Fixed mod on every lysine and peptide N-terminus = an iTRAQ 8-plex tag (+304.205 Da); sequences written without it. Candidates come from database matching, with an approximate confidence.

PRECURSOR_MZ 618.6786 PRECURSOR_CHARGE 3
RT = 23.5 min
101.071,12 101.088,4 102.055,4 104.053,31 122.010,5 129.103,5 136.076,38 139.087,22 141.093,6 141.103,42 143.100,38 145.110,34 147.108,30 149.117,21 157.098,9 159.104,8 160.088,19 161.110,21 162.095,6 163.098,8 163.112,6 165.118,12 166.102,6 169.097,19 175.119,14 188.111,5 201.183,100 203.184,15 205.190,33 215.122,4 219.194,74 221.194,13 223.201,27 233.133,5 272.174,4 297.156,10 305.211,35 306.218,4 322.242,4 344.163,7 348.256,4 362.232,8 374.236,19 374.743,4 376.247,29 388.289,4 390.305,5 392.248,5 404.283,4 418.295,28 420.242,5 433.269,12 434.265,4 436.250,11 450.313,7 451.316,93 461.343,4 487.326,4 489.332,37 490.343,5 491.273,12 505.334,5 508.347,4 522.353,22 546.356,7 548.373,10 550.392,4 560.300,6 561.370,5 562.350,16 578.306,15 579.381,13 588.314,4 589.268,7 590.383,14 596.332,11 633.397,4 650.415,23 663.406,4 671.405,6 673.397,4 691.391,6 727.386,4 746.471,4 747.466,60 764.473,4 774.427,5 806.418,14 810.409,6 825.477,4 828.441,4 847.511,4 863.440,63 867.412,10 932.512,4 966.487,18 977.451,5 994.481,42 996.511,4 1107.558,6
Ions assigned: y1 +K = 451.316, y2 +Q = 579.381, y3 +A = 650.415, y4 +P = 747.466, y4++ = 374.236, b1 +G = 362.232, b2 +E = 491.273, b3 +S = 578.306, b4 +I = 691.391, b5 +D = 806.418, b6 +G = 863.440, b7 +M = 994.481, b8 +I = 1107.558, y2-NH3 = 562.350, b3-H2O = 560.300, a7 = 966.487, int(PAQ) = 297.156, imm Q = 101.071, imm E = 102.055, imm M = 104.053, whole tag = 305.211
Match: GESIDGMIPAQK
Confidence in the match: near certain
Modifications: only the fixed ones
Chemical formula: C66[13C]14H136N20[15N]2O25S
Calculated monoisotopic mass: 1853.0178 Da
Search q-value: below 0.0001
From protein: creatine kinase (CKM, A0A3Q1F493)
Protein positions: 407-418
Measured neutral mass: 1853.014 Da

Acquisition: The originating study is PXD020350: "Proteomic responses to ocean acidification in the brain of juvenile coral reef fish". This sample is of Acanthochromis polyacanthus origin. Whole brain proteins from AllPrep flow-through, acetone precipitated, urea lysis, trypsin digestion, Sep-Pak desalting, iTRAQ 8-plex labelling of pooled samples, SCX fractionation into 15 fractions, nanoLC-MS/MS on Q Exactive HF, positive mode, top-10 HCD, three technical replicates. The sample: material: whole brain; time: juvenile, 5 weeks old; extract: protein, tryptic peptides, SCX fractionated; mixed channels: control and elevated CO2 (short-term, long-term, inter-generational) for sensitive and tolerant parental phenotypes. The peptides come from proteins digested with trypsin. Analysis was carried out on Q Exactive HF.